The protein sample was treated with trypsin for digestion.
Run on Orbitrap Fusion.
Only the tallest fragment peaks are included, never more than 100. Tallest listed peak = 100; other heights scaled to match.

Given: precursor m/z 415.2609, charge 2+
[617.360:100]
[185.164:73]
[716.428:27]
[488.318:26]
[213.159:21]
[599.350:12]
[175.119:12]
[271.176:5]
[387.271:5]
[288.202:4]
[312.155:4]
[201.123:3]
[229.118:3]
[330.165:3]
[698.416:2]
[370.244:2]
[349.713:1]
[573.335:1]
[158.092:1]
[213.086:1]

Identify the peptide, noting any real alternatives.
IVETVLR
Chance of being right: 99%
Runners-up: none

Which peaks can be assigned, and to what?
{"y1-NH3": 158.092, "y1": 175.119, "a2": 185.164, "TV internal": 201.123, "b2": 213.159, "VE internal": 229.118, "y2-NH3": 271.176, "y2": 288.202, "VET-H2O internal": 312.155, "VET internal": 330.165, "y6-H2O++": 349.713, "y3-NH3": 370.244, "y3": 387.271, "y4": 488.318, "y5-H2O": 599.350, "y5": 617.360, "y6-H2O": 698.416, "y6": 716.428}

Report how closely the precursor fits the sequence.
Error in ppm: +0.4 (calculated m/z 415.2607).